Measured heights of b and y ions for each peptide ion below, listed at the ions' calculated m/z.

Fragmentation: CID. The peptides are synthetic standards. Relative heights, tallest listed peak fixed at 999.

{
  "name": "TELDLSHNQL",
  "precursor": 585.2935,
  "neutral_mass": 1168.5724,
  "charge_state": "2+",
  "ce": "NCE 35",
  "msms": [
  {"mz": 231.098, "intensity": 473, "assignment": "b2"},
  {"mz": 260.160, "intensity": 11, "assignment": "y2"},
  {"mz": 344.182, "intensity": 63, "assignment": "b3"},
  {"mz": 374.203, "intensity": 21, "assignment": "y3"},
  {"mz": 455.717, "intensity": 53, "assignment": "b8^2"},
  {"mz": 459.209, "intensity": 95, "assignment": "b4"},
  {"mz": 470.248, "intensity": 84, "assignment": "y8^2"},
  {"mz": 511.262, "intensity": 231, "assignment": "y4"},
  {"mz": 519.746, "intensity": 999, "assignment": "b9^2"},
  {"mz": 534.770, "intensity": 21, "assignment": "y9^2"},
  {"mz": 572.293, "intensity": 84, "assignment": "b5"},
  {"mz": 598.294, "intensity": 179, "assignment": "y5"},
  {"mz": 659.325, "intensity": 21, "assignment": "b6"},
  {"mz": 711.378, "intensity": 95, "assignment": "y6"},
  {"mz": 796.384, "intensity": 32, "assignment": "b7"},
  {"mz": 826.405, "intensity": 168, "assignment": "y7"},
  {"mz": 910.427, "intensity": 42, "assignment": "b8"},
  {"mz": 939.489, "intensity": 673, "assignment": "y8"},
  {"mz": 1038.485, "intensity": 105, "assignment": "b9"}
]
}

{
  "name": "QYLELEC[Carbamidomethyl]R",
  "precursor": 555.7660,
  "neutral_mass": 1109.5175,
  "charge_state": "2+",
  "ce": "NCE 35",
  "msms": [
  {"mz": 175.119, "intensity": 30, "assignment": "y1"},
  {"mz": 292.129, "intensity": 100, "assignment": "b2"},
  {"mz": 335.150, "intensity": 380, "assignment": "y2"},
  {"mz": 405.213, "intensity": 80, "assignment": "b3"},
  {"mz": 410.205, "intensity": 180, "assignment": "y6^2"},
  {"mz": 464.192, "intensity": 759, "assignment": "y3"},
  {"mz": 491.737, "intensity": 20, "assignment": "y7^2"},
  {"mz": 534.256, "intensity": 60, "assignment": "b4"},
  {"mz": 577.276, "intensity": 999, "assignment": "y4"},
  {"mz": 647.340, "intensity": 30, "assignment": "b5"},
  {"mz": 706.319, "intensity": 509, "assignment": "y5"},
  {"mz": 776.383, "intensity": 50, "assignment": "b6"},
  {"mz": 819.403, "intensity": 310, "assignment": "y6"},
  {"mz": 936.413, "intensity": 10, "assignment": "b7"},
  {"mz": 982.466, "intensity": 20, "assignment": "y7"}
]
}

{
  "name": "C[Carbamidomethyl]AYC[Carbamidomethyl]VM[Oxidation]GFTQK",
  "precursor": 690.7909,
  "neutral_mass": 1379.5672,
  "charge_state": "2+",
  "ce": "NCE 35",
  "msms": [
  {"mz": 232.075, "intensity": 172, "assignment": "b2"},
  {"mz": 275.171, "intensity": 78, "assignment": "y2"},
  {"mz": 376.219, "intensity": 515, "assignment": "y3"},
  {"mz": 395.138, "intensity": 624, "assignment": "b3"},
  {"mz": 413.710, "intensity": 62, "assignment": "y7^2"},
  {"mz": 493.725, "intensity": 62, "assignment": "y8^2"},
  {"mz": 523.287, "intensity": 187, "assignment": "y4"},
  {"mz": 555.169, "intensity": 187, "assignment": "b4"},
  {"mz": 575.257, "intensity": 702, "assignment": "y9^2"},
  {"mz": 580.309, "intensity": 843, "assignment": "y5"},
  {"mz": 610.776, "intensity": 62, "assignment": "y10^2"},
  {"mz": 654.237, "intensity": 328, "assignment": "b5"},
  {"mz": 727.344, "intensity": 905, "assignment": "y6"},
  {"mz": 801.273, "intensity": 453, "assignment": "b6"},
  {"mz": 826.413, "intensity": 656, "assignment": "y7"},
  {"mz": 858.294, "intensity": 62, "assignment": "b7"},
  {"mz": 986.443, "intensity": 999, "assignment": "y8"},
  {"mz": 1005.363, "intensity": 390, "assignment": "b8"},
  {"mz": 1106.410, "intensity": 125, "assignment": "b9"},
  {"mz": 1149.507, "intensity": 952, "assignment": "y9"},
  {"mz": 1220.544, "intensity": 31, "assignment": "y10"},
  {"mz": 1234.469, "intensity": 156, "assignment": "b10"}
]
}

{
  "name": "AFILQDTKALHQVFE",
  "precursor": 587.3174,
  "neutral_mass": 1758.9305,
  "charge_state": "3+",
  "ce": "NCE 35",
  "msms": [
  {"mz": 219.113, "intensity": 89, "assignment": "b2"},
  {"mz": 295.129, "intensity": 224, "assignment": "y2"},
  {"mz": 332.197, "intensity": 75, "assignment": "b3"},
  {"mz": 445.281, "intensity": 30, "assignment": "b4"},
  {"mz": 522.256, "intensity": 30, "assignment": "y4"},
  {"mz": 536.793, "intensity": 45, "assignment": "y9^2"},
  {"mz": 551.319, "intensity": 15, "assignment": "b10^2"},
  {"mz": 573.340, "intensity": 30, "assignment": "b5"},
  {"mz": 594.306, "intensity": 15, "assignment": "y10^2"},
  {"mz": 619.848, "intensity": 15, "assignment": "b11^2"},
  {"mz": 658.336, "intensity": 119, "assignment": "y11^2"},
  {"mz": 659.315, "intensity": 104, "assignment": "y5"},
  {"mz": 683.878, "intensity": 30, "assignment": "b12^2"},
  {"mz": 688.366, "intensity": 30, "assignment": "b6"},
  {"mz": 714.878, "intensity": 313, "assignment": "y12^2"},
  {"mz": 733.412, "intensity": 805, "assignment": "b13^2"},
  {"mz": 771.420, "intensity": 626, "assignment": "y13^2"},
  {"mz": 772.399, "intensity": 865, "assignment": "y6"},
  {"mz": 789.414, "intensity": 15, "assignment": "b7"},
  {"mz": 806.946, "intensity": 999, "assignment": "b14^2"},
  {"mz": 843.436, "intensity": 15, "assignment": "y7"},
  {"mz": 844.954, "intensity": 30, "assignment": "y14^2"}
]
}

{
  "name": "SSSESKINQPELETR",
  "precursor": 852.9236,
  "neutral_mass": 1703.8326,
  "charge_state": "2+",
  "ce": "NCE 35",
  "msms": [
  {"mz": 276.167, "intensity": 130, "assignment": "y2"},
  {"mz": 391.146, "intensity": 30, "assignment": "b4"},
  {"mz": 405.209, "intensity": 60, "assignment": "y3"},
  {"mz": 478.178, "intensity": 40, "assignment": "b5"},
  {"mz": 518.293, "intensity": 130, "assignment": "y4"},
  {"mz": 606.273, "intensity": 80, "assignment": "b6"},
  {"mz": 614.338, "intensity": 90, "assignment": "y10^2"},
  {"mz": 647.336, "intensity": 30, "assignment": "y5"},
  {"mz": 657.854, "intensity": 260, "assignment": "y11^2"},
  {"mz": 719.357, "intensity": 340, "assignment": "b7"},
  {"mz": 722.376, "intensity": 30, "assignment": "y12^2"},
  {"mz": 744.389, "intensity": 979, "assignment": "y6"},
  {"mz": 765.868, "intensity": 150, "assignment": "b14^2"},
  {"mz": 809.408, "intensity": 50, "assignment": "y14^2"},
  {"mz": 833.400, "intensity": 120, "assignment": "b8"},
  {"mz": 872.447, "intensity": 170, "assignment": "y7"},
  {"mz": 961.458, "intensity": 260, "assignment": "b9"},
  {"mz": 986.490, "intensity": 999, "assignment": "y8"},
  {"mz": 1058.511, "intensity": 10, "assignment": "b10"},
  {"mz": 1099.574, "intensity": 769, "assignment": "y9"},
  {"mz": 1187.554, "intensity": 60, "assignment": "b11"},
  {"mz": 1227.669, "intensity": 110, "assignment": "y10"},
  {"mz": 1300.638, "intensity": 50, "assignment": "b12"},
  {"mz": 1314.701, "intensity": 80, "assignment": "y11"},
  {"mz": 1429.681, "intensity": 100, "assignment": "b13"},
  {"mz": 1530.728, "intensity": 30, "assignment": "b14"}
]
}

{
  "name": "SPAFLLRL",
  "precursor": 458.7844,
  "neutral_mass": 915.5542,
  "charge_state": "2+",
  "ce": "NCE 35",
  "msms": [
  {"mz": 132.102, "intensity": 10, "assignment": "y1"},
  {"mz": 185.092, "intensity": 40, "assignment": "b2"},
  {"mz": 256.129, "intensity": 140, "assignment": "b3"},
  {"mz": 257.689, "intensity": 20, "assignment": "y4^2"},
  {"mz": 288.203, "intensity": 80, "assignment": "y2"},
  {"mz": 331.223, "intensity": 20, "assignment": "y5^2"},
  {"mz": 366.742, "intensity": 130, "assignment": "y6^2"},
  {"mz": 393.237, "intensity": 999, "assignment": "b7^2"},
  {"mz": 401.287, "intensity": 350, "assignment": "y3"},
  {"mz": 403.198, "intensity": 240, "assignment": "b4"},
  {"mz": 415.268, "intensity": 839, "assignment": "y7^2"},
  {"mz": 514.371, "intensity": 270, "assignment": "y4"},
  {"mz": 516.282, "intensity": 60, "assignment": "b5"},
  {"mz": 629.366, "intensity": 50, "assignment": "b6"},
  {"mz": 661.440, "intensity": 220, "assignment": "y5"},
  {"mz": 732.477, "intensity": 120, "assignment": "y6"},
  {"mz": 785.467, "intensity": 70, "assignment": "b7"}
]
}

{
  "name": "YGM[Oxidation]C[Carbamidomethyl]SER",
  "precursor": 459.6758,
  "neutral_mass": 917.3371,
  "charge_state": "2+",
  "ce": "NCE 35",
  "msms": [
  {"mz": 175.119, "intensity": 140, "assignment": "y1"},
  {"mz": 221.092, "intensity": 230, "assignment": "b2"},
  {"mz": 276.116, "intensity": 20, "assignment": "y4^2"},
  {"mz": 304.162, "intensity": 160, "assignment": "y2"},
  {"mz": 349.633, "intensity": 999, "assignment": "y5^2"},
  {"mz": 368.127, "intensity": 210, "assignment": "b3"},
  {"mz": 378.144, "intensity": 180, "assignment": "y6^2"},
  {"mz": 391.194, "intensity": 380, "assignment": "y3"},
  {"mz": 528.158, "intensity": 80, "assignment": "b4"},
  {"mz": 551.224, "intensity": 979, "assignment": "y4"},
  {"mz": 615.190, "intensity": 30, "assignment": "b5"},
  {"mz": 698.260, "intensity": 549, "assignment": "y5"},
  {"mz": 744.233, "intensity": 70, "assignment": "b6"},
  {"mz": 755.281, "intensity": 809, "assignment": "y6"}
]
}

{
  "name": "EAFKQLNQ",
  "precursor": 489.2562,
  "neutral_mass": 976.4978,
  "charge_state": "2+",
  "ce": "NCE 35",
  "msms": [
  {"mz": 147.076, "intensity": 171, "assignment": "y1"},
  {"mz": 201.087, "intensity": 73, "assignment": "b2"},
  {"mz": 261.119, "intensity": 999, "assignment": "y2"},
  {"mz": 302.658, "intensity": 73, "assignment": "b5^2"},
  {"mz": 315.682, "intensity": 12, "assignment": "y5^2"},
  {"mz": 348.155, "intensity": 37, "assignment": "b3"},
  {"mz": 359.200, "intensity": 73, "assignment": "b6^2"},
  {"mz": 374.203, "intensity": 110, "assignment": "y3"},
  {"mz": 389.216, "intensity": 171, "assignment": "y6^2"},
  {"mz": 416.222, "intensity": 183, "assignment": "b7^2"},
  {"mz": 424.735, "intensity": 37, "assignment": "y7^2"},
  {"mz": 476.250, "intensity": 97, "assignment": "b4"},
  {"mz": 502.262, "intensity": 134, "assignment": "y4"},
  {"mz": 604.309, "intensity": 24, "assignment": "b5"},
  {"mz": 630.357, "intensity": 280, "assignment": "y5"},
  {"mz": 717.393, "intensity": 268, "assignment": "b6"},
  {"mz": 777.425, "intensity": 158, "assignment": "y6"},
  {"mz": 831.436, "intensity": 231, "assignment": "b7"}
]
}

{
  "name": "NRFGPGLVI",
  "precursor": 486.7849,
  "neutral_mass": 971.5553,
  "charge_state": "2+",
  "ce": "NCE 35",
  "msms": [
  {"mz": 231.170, "intensity": 120, "assignment": "y2"},
  {"mz": 271.151, "intensity": 30, "assignment": "b2"},
  {"mz": 371.703, "intensity": 100, "assignment": "b7^2"},
  {"mz": 418.220, "intensity": 10, "assignment": "b3"},
  {"mz": 421.238, "intensity": 999, "assignment": "b8^2"},
  {"mz": 475.241, "intensity": 20, "assignment": "b4"},
  {"mz": 498.329, "intensity": 20, "assignment": "y5"},
  {"mz": 555.350, "intensity": 20, "assignment": "y6"},
  {"mz": 702.419, "intensity": 40, "assignment": "y7"},
  {"mz": 742.399, "intensity": 240, "assignment": "b7"},
  {"mz": 841.468, "intensity": 130, "assignment": "b8"}
]
}

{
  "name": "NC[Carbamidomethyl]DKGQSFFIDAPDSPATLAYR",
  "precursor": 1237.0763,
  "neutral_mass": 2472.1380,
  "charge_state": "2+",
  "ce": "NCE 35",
  "msms": [
  {"mz": 390.108, "intensity": 10, "assignment": "b3"},
  {"mz": 409.219, "intensity": 20, "assignment": "y3"},
  {"mz": 518.203, "intensity": 20, "assignment": "b4"},
  {"mz": 522.303, "intensity": 20, "assignment": "y4"},
  {"mz": 575.224, "intensity": 20, "assignment": "b5"},
  {"mz": 623.351, "intensity": 30, "assignment": "y5"},
  {"mz": 694.388, "intensity": 10, "assignment": "y6"},
  {"mz": 695.354, "intensity": 10, "assignment": "y13^2"},
  {"mz": 703.283, "intensity": 50, "assignment": "b6"},
  {"mz": 790.315, "intensity": 30, "assignment": "b7"},
  {"mz": 791.441, "intensity": 120, "assignment": "y7"},
  {"mz": 878.473, "intensity": 709, "assignment": "y8"},
  {"mz": 925.904, "intensity": 10, "assignment": "b17^2"},
  {"mz": 937.383, "intensity": 50, "assignment": "b8"},
  {"mz": 949.968, "intensity": 10, "assignment": "y17^2"},
  {"mz": 976.428, "intensity": 20, "assignment": "b18^2"},
  {"mz": 978.479, "intensity": 10, "assignment": "y18^2"},
  {"mz": 993.500, "intensity": 40, "assignment": "y9"},
  {"mz": 1042.526, "intensity": 280, "assignment": "y19^2"},
  {"mz": 1068.489, "intensity": 20, "assignment": "b20^2"},
  {"mz": 1084.452, "intensity": 60, "assignment": "b9"},
  {"mz": 1090.553, "intensity": 559, "assignment": "y10"},
  {"mz": 1100.039, "intensity": 80, "assignment": "y20^2"},
  {"mz": 1150.020, "intensity": 10, "assignment": "b21^2"},
  {"mz": 1161.590, "intensity": 999, "assignment": "y11"},
  {"mz": 1180.055, "intensity": 70, "assignment": "y21^2"},
  {"mz": 1197.536, "intensity": 180, "assignment": "b10"},
  {"mz": 1276.617, "intensity": 320, "assignment": "y12"},
  {"mz": 1312.563, "intensity": 539, "assignment": "b11"},
  {"mz": 1383.600, "intensity": 170, "assignment": "b12"},
  {"mz": 1389.701, "intensity": 160, "assignment": "y13"},
  {"mz": 1536.769, "intensity": 140, "assignment": "y14"},
  {"mz": 1595.679, "intensity": 250, "assignment": "b14"},
  {"mz": 1682.712, "intensity": 40, "assignment": "b15"},
  {"mz": 1683.838, "intensity": 90, "assignment": "y15"},
  {"mz": 1770.870, "intensity": 90, "assignment": "y16"},
  {"mz": 1850.801, "intensity": 10, "assignment": "b17"},
  {"mz": 1898.928, "intensity": 10, "assignment": "y17"},
  {"mz": 1951.849, "intensity": 10, "assignment": "b18"},
  {"mz": 1955.950, "intensity": 60, "assignment": "y18"}
]
}

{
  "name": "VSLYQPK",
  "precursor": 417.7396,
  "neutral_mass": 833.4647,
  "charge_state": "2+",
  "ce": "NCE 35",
  "msms": [
  {"mz": 187.108, "intensity": 290, "assignment": "b2"},
  {"mz": 244.166, "intensity": 60, "assignment": "y2"},
  {"mz": 300.192, "intensity": 20, "assignment": "b3"},
  {"mz": 324.689, "intensity": 130, "assignment": "y5^2"},
  {"mz": 368.205, "intensity": 30, "assignment": "y6^2"},
  {"mz": 372.224, "intensity": 60, "assignment": "y3"},
  {"mz": 463.255, "intensity": 20, "assignment": "b4"},
  {"mz": 535.287, "intensity": 410, "assignment": "y4"},
  {"mz": 591.314, "intensity": 40, "assignment": "b5"},
  {"mz": 648.372, "intensity": 999, "assignment": "y5"},
  {"mz": 735.404, "intensity": 320, "assignment": "y6"}
]
}

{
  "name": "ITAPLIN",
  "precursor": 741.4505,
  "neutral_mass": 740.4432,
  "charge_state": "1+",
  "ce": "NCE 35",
  "msms": [
  {"mz": 246.145, "intensity": 30, "assignment": "y2"},
  {"mz": 383.229, "intensity": 20, "assignment": "b4"},
  {"mz": 456.282, "intensity": 999, "assignment": "y4"},
  {"mz": 496.313, "intensity": 160, "assignment": "b5"},
  {"mz": 527.319, "intensity": 250, "assignment": "y5"},
  {"mz": 609.397, "intensity": 679, "assignment": "b6"},
  {"mz": 628.366, "intensity": 30, "assignment": "y6"}
]
}

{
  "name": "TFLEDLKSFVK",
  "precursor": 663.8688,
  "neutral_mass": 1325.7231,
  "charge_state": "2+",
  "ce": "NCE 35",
  "msms": [
  {"mz": 246.181, "intensity": 40, "assignment": "y2"},
  {"mz": 249.123, "intensity": 240, "assignment": "b2"},
  {"mz": 304.692, "intensity": 10, "assignment": "y5^2"},
  {"mz": 361.234, "intensity": 10, "assignment": "y6^2"},
  {"mz": 362.207, "intensity": 110, "assignment": "b3"},
  {"mz": 393.250, "intensity": 50, "assignment": "y3"},
  {"mz": 418.747, "intensity": 50, "assignment": "y7^2"},
  {"mz": 467.748, "intensity": 20, "assignment": "b8^2"},
  {"mz": 480.282, "intensity": 300, "assignment": "y4"},
  {"mz": 483.269, "intensity": 60, "assignment": "y8^2"},
  {"mz": 491.250, "intensity": 70, "assignment": "b4"},
  {"mz": 539.811, "intensity": 999, "assignment": "y9^2"},
  {"mz": 541.282, "intensity": 90, "assignment": "b9^2"},
  {"mz": 590.816, "intensity": 70, "assignment": "b10^2"},
  {"mz": 606.277, "intensity": 90, "assignment": "b5"},
  {"mz": 608.377, "intensity": 250, "assignment": "y5"},
  {"mz": 613.345, "intensity": 160, "assignment": "y10^2"},
  {"mz": 719.361, "intensity": 90, "assignment": "b6"},
  {"mz": 721.461, "intensity": 200, "assignment": "y6"},
  {"mz": 836.488, "intensity": 340, "assignment": "y7"},
  {"mz": 847.456, "intensity": 70, "assignment": "b7"},
  {"mz": 934.488, "intensity": 30, "assignment": "b8"},
  {"mz": 965.530, "intensity": 420, "assignment": "y8"},
  {"mz": 1078.614, "intensity": 490, "assignment": "y9"},
  {"mz": 1081.556, "intensity": 70, "assignment": "b9"},
  {"mz": 1180.625, "intensity": 200, "assignment": "b10"}
]
}